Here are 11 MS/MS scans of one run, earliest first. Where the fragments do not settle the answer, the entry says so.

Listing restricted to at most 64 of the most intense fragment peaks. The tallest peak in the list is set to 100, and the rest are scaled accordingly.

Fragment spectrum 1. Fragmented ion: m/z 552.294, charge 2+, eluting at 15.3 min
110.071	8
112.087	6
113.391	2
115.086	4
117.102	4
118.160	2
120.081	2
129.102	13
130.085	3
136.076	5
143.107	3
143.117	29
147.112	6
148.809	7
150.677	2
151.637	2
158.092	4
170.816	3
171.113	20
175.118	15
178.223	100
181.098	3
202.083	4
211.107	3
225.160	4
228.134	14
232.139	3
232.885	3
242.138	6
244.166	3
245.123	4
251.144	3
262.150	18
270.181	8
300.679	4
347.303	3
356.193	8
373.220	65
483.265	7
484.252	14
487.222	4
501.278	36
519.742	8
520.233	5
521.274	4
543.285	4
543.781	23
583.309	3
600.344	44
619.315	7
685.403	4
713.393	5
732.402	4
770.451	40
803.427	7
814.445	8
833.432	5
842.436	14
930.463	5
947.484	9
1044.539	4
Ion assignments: [(175.12, "y1+"), (262.15, "y2+"), (833.43, "y7+"), (947.48, "y8+"), (487.22, "b4+"), (713.39, "b6+"), (842.44, "b7+"), (158.09, "y1-NH3+"), (245.12, "y2-NH3+"), (814.45, "a7+"), (543.29, "prec-H2O++"), (543.78, "prec-NH3++"), (112.09, "Imm-R-NH3")]
What it could be:
#1 RNSELLESR 0.90
Share of listed intensity explained: 18%
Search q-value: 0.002
Measured neutral mass: 1102.573 Da

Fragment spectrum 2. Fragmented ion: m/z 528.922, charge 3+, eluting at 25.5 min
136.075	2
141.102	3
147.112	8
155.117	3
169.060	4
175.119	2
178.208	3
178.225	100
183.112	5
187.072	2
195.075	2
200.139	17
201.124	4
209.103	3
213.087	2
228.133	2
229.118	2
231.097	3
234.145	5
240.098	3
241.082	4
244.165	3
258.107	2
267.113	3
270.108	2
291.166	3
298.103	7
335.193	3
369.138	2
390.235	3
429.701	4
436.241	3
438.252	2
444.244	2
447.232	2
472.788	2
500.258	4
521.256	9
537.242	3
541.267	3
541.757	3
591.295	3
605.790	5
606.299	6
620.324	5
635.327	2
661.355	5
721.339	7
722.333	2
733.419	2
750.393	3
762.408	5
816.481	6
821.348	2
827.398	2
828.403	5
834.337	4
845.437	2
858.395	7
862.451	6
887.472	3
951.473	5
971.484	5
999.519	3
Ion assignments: [(147.11, "y1+"), (521.26, "y5+"), (620.32, "y6+"), (862.45, "y8+"), (999.52, "y9+"), (500.26, "y9++"), (635.33, "y12++"), (187.07, "b2+"), (209.10, "y4-NH3++"), (591.30, "y11-NH3++"), (169.06, "b2-H2O+"), (298.10, "b3-H2O+"), (369.14, "b4-H2O+"), (834.34, "b8-H2O+")]
What it could be:
#1 EGEAQAHEIVSGTEK 0.99
Share of listed intensity explained: 18%
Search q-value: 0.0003
Measured neutral mass: 1583.744 Da
Probable second peptide in the scan: EEVEQLHDSEVGSK/3 at m/z 529.25, with y2+ 234.15, y3+ 291.17, y4+ 390.24, y7+ 721.34, y8+ 858.40, y9+ 971.48

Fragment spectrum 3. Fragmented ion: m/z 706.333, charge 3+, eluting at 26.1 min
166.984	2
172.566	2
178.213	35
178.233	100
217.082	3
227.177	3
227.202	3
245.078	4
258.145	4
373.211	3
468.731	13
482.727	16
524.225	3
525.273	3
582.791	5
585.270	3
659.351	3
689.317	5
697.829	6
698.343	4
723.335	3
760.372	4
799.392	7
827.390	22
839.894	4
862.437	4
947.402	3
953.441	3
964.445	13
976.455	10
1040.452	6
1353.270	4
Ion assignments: [(723.34, "y6+"), (1040.45, "y9+"), (698.34, "b6+"), (827.39, "b7+"), (964.45, "b8+"), (482.73, "b8++"), (582.79, "b10++"), (697.83, "b12++"), (258.15, "y2-H2O+"), (976.46, "y9-CH4SO+"), (689.32, "b12-NH3++"), (799.39, "a7+")]
What it could be:
#1 LEDRPSEHLSETSM(ox)NVEK 0.90
Share of listed intensity explained: 33%
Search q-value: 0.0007
Measured neutral mass: 2115.977 Da

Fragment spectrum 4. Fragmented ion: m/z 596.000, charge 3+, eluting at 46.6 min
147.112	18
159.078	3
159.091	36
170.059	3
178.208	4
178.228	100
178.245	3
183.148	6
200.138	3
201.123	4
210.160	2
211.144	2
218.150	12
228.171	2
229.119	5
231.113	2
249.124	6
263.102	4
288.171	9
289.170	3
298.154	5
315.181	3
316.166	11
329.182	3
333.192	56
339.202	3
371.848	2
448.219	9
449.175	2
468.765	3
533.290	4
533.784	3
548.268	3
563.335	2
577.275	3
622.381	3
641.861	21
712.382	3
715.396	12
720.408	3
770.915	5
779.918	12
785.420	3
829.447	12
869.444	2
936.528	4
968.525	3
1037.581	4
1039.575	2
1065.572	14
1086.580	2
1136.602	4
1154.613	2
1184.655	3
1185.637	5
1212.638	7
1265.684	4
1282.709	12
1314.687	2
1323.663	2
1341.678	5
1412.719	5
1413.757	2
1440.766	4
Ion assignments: [(147.11, "y1+"), (218.15, "y2+"), (548.27, "y5+"), (829.45, "y8+"), (1086.58, "y10+"), (1185.64, "y11+"), (1282.71, "y12+"), (641.86, "y12++"), (715.40, "y13++"), (779.92, "y14++"), (228.17, "b2+"), (563.34, "b10++"), (720.41, "b13++"), (200.14, "y2-H2O+"), (201.12, "y2-NH3+"), (329.18, "y3-H2O+"), (968.53, "y9-NH3+"), (1265.68, "y12-NH3+"), (770.92, "y14-H2O++"), (210.16, "b2-H2O+"), (211.14, "b2-NH3+"), (339.20, "b3-H2O+"), (1037.58, "b9-NH3+")]
What it could be:
#1 KVEFPVTRPAISNEAK 0.99
Share of listed intensity explained: 30%
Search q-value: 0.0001
Measured neutral mass: 1784.978 Da

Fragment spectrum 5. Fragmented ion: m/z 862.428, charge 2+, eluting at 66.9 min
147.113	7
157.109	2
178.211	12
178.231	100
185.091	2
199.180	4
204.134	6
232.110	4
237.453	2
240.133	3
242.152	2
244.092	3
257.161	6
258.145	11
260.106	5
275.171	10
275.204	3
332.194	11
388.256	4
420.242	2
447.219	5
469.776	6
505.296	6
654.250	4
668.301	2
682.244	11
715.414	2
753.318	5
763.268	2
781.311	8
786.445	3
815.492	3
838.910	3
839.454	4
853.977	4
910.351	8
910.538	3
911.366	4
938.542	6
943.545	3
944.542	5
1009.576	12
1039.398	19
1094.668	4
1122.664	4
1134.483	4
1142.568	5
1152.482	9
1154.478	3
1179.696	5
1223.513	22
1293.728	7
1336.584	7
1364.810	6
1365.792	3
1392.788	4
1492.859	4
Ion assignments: [(147.11, "y1+"), (275.17, "y2+"), (388.26, "y3+"), (943.55, "y8+"), (682.24, "b6+"), (781.31, "b7+"), (910.35, "b8+"), (1039.40, "b9+"), (1152.48, "b10+"), (1223.51, "b11+"), (257.16, "y2-H2O+"), (258.15, "y2-NH3+"), (654.25, "a6+"), (753.32, "a7+")]
What it could be:
#1 ADNEDHVEEIALLQK 0.99
Share of listed intensity explained: 31%
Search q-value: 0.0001
Measured neutral mass: 1722.841 Da
Probable second peptide in the scan: RPATSLNVVALGNVGAGK/2 at m/z 862.49, with y2+ 204.13, y4+ 332.19, y8+ 715.41, y9+ 786.45, b9+ 938.54, b10+ 1009.58, b11+ 1122.66, b13+ 1293.73, b14+ 1392.79

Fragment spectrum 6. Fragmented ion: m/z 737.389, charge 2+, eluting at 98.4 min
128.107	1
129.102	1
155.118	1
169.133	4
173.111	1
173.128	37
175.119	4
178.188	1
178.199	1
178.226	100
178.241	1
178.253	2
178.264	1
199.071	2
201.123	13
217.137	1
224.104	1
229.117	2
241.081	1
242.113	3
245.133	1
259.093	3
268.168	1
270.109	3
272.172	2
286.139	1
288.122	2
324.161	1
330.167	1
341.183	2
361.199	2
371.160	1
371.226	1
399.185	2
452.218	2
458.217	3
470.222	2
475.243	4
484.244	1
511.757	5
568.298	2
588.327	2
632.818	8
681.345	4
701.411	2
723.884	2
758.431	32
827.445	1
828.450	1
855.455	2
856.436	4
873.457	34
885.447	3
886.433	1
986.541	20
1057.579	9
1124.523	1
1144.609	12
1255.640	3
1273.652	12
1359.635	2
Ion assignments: -
What it could be: not identified
Measured neutral mass: 1472.763 Da

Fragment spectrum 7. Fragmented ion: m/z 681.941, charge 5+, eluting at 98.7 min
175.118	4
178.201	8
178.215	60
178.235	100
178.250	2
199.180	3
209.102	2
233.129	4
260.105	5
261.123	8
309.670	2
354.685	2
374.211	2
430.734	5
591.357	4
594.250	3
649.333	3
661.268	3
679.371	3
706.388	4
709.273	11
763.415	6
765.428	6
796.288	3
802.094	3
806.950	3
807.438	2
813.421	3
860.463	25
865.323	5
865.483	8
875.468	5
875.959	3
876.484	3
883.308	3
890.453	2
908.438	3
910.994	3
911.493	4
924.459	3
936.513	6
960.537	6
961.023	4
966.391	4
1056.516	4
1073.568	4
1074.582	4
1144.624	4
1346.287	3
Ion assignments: [(175.12, "y1+"), (865.48, "y7+"), (936.51, "y8+"), (1073.57, "y9+"), (1144.62, "y10+"), (806.95, "y14++"), (875.47, "y15++"), (910.99, "y16++"), (960.54, "y17++"), (594.25, "b5+"), (709.27, "b6+"), (374.21, "y6-NH3++"), (260.11, "b4-H2O++"), (865.32, "b8-H2O+"), (966.39, "b9-H2O+"), (911.49, "y16++ M+1")]
What it could be:
#1 RC(cam)YGGDSSTEPYIVAHNQLLAHATVVDLYR 0.90
Share of listed intensity explained: 20%
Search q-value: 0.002
Measured neutral mass: 3404.669 Da
Probable second peptide in the scan: VC(cam)PSHVLDFQPGDAFVVR/3 at m/z 681.68, with y6+ 706.39, y7+ 763.42, y8+ 860.46, b8+ 908.44

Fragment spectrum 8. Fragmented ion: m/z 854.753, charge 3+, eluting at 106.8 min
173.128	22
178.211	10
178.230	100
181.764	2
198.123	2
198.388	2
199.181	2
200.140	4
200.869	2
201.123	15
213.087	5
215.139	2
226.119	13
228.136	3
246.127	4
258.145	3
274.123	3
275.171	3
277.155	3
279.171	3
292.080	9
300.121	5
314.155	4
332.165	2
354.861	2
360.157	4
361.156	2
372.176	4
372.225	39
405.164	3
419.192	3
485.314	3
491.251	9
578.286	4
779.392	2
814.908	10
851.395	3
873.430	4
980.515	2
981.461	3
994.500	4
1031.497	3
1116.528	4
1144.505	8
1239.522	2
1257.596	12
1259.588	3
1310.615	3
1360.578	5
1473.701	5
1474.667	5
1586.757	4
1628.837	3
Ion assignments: [(275.17, "y2+"), (372.23, "y3+"), (485.31, "y4+"), (994.50, "y9+"), (1628.84, "y15+"), (814.91, "y15++"), (201.12, "b2+"), (332.17, "b3+"), (1031.50, "b9+"), (258.15, "y2-NH3+"), (314.16, "b3-H2O+"), (173.13, "a2+"), (405.16, "int(MC(cam)L)")]
What it could be:
#1 TVMC(cam)LLTDPEGTHLGSAMYIPQK 0.90
Share of listed intensity explained: 30%
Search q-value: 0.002
Measured neutral mass: 2561.237 Da

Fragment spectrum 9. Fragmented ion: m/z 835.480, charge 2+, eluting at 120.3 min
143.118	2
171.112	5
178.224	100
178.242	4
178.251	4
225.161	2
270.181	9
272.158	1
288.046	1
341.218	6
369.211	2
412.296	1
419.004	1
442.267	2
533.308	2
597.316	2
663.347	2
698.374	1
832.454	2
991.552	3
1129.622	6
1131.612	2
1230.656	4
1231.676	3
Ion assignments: [(533.31, "y4+"), (832.45, "y7+"), (1129.62, "y10+"), (171.11, "b2+"), (270.18, "b3+"), (341.22, "b4+"), (143.12, "a2+"), (272.16, "int(AVT)"), (369.21, "int(AVTP)")]
What it could be:
#1 GLVAVTPSLAVETWVK 0.90
Share of listed intensity explained: 21%
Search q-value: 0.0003
Measured neutral mass: 1668.945 Da

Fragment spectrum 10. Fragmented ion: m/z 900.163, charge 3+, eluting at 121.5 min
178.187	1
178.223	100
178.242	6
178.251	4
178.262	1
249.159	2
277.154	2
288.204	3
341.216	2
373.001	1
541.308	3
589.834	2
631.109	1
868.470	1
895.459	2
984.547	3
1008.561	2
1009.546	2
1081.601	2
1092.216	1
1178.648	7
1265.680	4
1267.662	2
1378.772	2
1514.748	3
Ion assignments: [(984.55, "y8+"), (1081.60, "y9+"), (541.31, "y9++"), (1178.65, "y10+"), (589.83, "y10++"), (1265.68, "y11+"), (1378.77, "y12+"), (895.46, "b9+")]
What it could be:
#1 KGEGSLPPELLQAISPPPLELQTQR 0.90
Share of listed intensity explained: 16%
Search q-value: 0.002
Measured neutral mass: 2697.467 Da

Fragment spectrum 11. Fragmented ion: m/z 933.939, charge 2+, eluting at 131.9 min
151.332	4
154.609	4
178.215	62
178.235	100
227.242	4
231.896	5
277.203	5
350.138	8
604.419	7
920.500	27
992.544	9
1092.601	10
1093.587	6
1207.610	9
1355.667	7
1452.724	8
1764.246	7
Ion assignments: [(920.50, "y8+"), (1092.60, "y10+"), (1207.61, "y11+"), (350.14, "b3+")]
What it could be:
#1 FSDYFDTAPIFSFPGR 0.90
Share of listed intensity explained: 19%
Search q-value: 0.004
Measured neutral mass: 1865.863 Da

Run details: Species: Arabidopsis thaliana. Sample details: strain: Col-0; method: IP-MS, 140 min gradient, Orbitrap. Cleaved with trypsin. Tandem mass spectra were obtained by HCD.